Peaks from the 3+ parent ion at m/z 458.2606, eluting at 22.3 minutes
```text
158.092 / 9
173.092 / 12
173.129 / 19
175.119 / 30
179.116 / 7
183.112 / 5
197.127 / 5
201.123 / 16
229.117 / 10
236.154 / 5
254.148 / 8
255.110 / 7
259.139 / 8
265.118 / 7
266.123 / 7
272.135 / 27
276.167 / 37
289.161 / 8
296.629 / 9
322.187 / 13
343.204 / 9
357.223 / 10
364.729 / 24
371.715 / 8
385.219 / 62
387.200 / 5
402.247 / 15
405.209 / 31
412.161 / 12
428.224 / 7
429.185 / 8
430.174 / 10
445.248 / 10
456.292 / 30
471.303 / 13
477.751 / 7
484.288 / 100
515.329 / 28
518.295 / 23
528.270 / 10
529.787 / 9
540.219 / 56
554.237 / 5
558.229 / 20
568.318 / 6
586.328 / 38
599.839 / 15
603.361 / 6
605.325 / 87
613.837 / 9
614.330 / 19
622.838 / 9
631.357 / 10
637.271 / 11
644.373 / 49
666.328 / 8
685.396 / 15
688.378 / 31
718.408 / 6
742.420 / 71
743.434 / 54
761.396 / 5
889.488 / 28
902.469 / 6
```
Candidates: {"RDIVFGVDRPAK": "99%"}
Chemical formula: C61H101N19O17; Theoretical neutral mass: 1371.7623 Da; Error: -1.7 ppm; Backbone bonds with an ion: 9 of 11; Residues whose order the peaks leave open: R1-D2, P10-A11
Matched peaks: 201.123 y2-NH3, 229.117 internal DI, 236.154 y4²⁺, 255.110 b2-NH3, 272.135 b2, 343.204 y6²⁺, 357.223 a3, 371.715 y7²⁺, 385.219 b3, 428.224 internal GVDR, 445.248 y8²⁺, 456.292 a4, 471.303 y4, 484.288 b4, 529.787 b9²⁺, 568.318 y5-H2O, 586.328 y5, 599.839 y11-H2O²⁺, 603.361 a5, 605.325 b11-NH3²⁺, 613.837 b11²⁺, 614.330 b5-NH3, 631.357 b5, 685.396 y6, 688.378 b6, 742.420 y7, 889.488 y8, 902.469 b8
Apparently also in the isolation window: EYHQPLSLETR, 3+, precursor 458.23. Ions: 175.119 y1, 276.167 y2, 405.209 y3, 430.174 b3, 518.295 y4, 558.229 b4, 718.408 y6

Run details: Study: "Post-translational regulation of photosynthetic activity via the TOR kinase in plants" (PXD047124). Biological source: Nicotiana benthamiana. Experimental condition: material: leaf; treatment: AZD-8055 (TOR inhibitor); dose: 10 µM. Peptides were produced with trypsin as the protease. Run on Q Exactive, fragmented with HCD.